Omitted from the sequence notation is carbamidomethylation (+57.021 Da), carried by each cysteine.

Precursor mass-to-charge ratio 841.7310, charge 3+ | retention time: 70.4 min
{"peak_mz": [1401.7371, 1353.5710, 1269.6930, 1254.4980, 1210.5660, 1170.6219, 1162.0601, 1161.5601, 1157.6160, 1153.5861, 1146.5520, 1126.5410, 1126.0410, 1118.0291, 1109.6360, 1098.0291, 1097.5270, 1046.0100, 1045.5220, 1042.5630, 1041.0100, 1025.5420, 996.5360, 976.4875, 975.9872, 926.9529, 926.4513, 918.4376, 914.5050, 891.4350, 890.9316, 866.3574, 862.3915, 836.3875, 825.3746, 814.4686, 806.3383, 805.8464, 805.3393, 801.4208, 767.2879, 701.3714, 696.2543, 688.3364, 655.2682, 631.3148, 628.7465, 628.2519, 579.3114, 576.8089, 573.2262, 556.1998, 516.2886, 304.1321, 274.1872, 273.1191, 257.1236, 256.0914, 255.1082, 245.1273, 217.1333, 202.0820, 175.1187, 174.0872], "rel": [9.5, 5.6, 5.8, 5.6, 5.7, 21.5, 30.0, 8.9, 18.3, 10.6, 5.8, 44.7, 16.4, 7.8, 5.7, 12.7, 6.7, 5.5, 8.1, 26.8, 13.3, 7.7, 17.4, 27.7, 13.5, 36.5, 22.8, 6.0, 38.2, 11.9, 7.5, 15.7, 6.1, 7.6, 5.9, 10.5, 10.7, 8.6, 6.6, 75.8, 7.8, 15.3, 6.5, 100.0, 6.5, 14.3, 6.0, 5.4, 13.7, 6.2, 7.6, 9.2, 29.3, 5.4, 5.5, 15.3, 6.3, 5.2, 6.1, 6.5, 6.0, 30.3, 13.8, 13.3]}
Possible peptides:
  NSAGNEVAVTCEVQQLLGDNQVR with a sodium ion in place of a proton (+21.982 Da) (unlocalised), fairly high
Source protein: ATP synthase subunit beta (atpD, P26527) | Organism: Synechocystis sp.
Peaks accounted for: y1 at 175.12, y2 at 274.19, y4 at 516.29, y5 at 631.31, y6 at 688.34, y7 at 801.42, y8 at 914.51, y9 at 1042.56, y10 at 1170.62, y11 at 1269.69, y15++ at 890.93, y16++ at 926.45, y17++ at 975.99, y19++ at 1097.53, y20++ at 1126.04, y21++ at 1161.56, b2 at 202.08, b3 at 273.12, b6 at 573.23, b12 at 1254.50, b13 at 1353.57, y9-NH3 at 1025.54, y10-NH3 at 1153.59, y10-H2O++ at 576.81, b3-H2O at 255.11, b3-NH3 at 256.09, b6-NH3 at 556.20, b7-NH3 at 655.27, b9-NH3 at 825.37, a2 at 174.09, a3 at 245.13, internal QQ at 257.12, y15++ M+1 at 891.44, y16++ M+1 at 926.95, y17++ M+1 at 976.49, y19++ M+1 at 1098.03

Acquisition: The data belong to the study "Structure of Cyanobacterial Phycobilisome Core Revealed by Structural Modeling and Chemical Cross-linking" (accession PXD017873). Sample from Synechocystis sp. PCC 6803 substr. GT-S. The study aims to model the structure of the cyanobacterial phycobilisome core and its coupling to the photosystems. Isolated phycobilisome core preparations were cross-linked with an isotope-coded cross-linker, and the cross-links were identified by mass spectrometry. The cross-link restraints were combined with homology modeling. Sample details: treatment: BS3 chemical cross-linking. Protein cleavage by trypsin. Analysis was carried out on Q Exactive HF.